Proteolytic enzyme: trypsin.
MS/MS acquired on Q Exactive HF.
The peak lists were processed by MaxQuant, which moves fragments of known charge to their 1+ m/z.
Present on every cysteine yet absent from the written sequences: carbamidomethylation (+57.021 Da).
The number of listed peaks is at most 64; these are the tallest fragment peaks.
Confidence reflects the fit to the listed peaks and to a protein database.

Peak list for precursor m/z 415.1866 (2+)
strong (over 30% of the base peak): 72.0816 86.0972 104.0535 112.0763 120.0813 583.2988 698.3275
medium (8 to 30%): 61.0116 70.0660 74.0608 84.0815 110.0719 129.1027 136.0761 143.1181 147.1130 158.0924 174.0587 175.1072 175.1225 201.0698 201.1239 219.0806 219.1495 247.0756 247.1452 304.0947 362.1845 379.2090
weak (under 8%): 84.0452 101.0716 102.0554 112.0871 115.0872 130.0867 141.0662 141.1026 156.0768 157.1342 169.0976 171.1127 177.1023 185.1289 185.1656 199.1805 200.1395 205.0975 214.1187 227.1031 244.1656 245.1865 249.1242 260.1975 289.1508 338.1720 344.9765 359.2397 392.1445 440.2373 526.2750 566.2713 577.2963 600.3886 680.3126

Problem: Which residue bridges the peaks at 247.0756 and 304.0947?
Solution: A gap of 57.0191 fits glycine (G), residue mass 57.0215.

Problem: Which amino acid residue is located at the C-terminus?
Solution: Arginine (R)

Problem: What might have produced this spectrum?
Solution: MDGFGFR
Assignment confidence: 0.98

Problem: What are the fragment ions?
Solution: immonium M = 104.0535, y5 = 583.2988, immonium F = 120.0813, y6 = 698.3275, y3 = 379.2090, b2 = 247.0756, a2 = 219.0806, y3-NH3 = 362.1845, y1-NH3 = 158.0924, b3 = 304.0947, y6-H2O = 680.3126, y4 = 526.2750, y5-NH3 = 566.2713, immonium R-NH3 = 112.0871